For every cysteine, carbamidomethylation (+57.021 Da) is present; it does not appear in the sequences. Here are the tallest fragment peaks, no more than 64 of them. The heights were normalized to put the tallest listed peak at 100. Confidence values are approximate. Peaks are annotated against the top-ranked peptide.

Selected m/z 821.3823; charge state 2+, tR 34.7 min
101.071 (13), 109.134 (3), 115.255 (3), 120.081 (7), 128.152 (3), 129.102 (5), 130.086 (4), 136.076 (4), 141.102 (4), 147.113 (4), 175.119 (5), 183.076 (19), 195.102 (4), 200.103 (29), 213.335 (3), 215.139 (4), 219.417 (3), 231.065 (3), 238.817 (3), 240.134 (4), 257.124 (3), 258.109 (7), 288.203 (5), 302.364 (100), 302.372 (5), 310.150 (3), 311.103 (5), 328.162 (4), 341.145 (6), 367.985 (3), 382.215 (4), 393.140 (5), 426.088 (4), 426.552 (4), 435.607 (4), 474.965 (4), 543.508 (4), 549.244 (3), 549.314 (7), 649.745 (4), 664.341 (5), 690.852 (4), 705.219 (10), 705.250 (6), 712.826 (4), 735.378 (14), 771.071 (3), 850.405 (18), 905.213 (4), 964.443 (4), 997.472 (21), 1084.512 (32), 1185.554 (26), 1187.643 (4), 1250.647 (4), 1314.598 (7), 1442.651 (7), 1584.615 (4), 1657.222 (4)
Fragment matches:
- y1, 175.119
- y2, 288.203
- y4, 549.314
- y5, 664.341
- y6, 735.378
- y7, 850.405
- y8, 997.472
- y9, 1084.512
- y10, 1185.554
- y11, 1314.598
- y12, 1442.651
- b2, 200.103
- b3, 328.162
- y12-H2O^2, 712.826
- b2-NH3, 183.076
- b3-H2O, 310.150
- internal QQ, 257.124
- internal QE, 258.109
- imm(Q), 101.071
- imm(F), 120.081
ID: AQQETSFDADNFLR
How sure: 99%
PTMs: none | Molecular formula: C70H104N20O26 | Precursor error: +4.3 ppm | Cleavages seen: 11 of 13 | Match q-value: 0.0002 | Termini: one end was not made by the enzyme | Order not shown by the fragments: A1-Q2, N11-F12

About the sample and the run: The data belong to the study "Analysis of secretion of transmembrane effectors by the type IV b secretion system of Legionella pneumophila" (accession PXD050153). This one is from Legionella pneumophila. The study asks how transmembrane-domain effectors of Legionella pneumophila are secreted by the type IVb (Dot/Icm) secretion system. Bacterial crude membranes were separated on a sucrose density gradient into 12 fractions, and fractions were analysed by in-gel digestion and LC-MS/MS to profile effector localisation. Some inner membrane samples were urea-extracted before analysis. The proteins had been digested by trypsin. Setup: Q Exactive, HCD.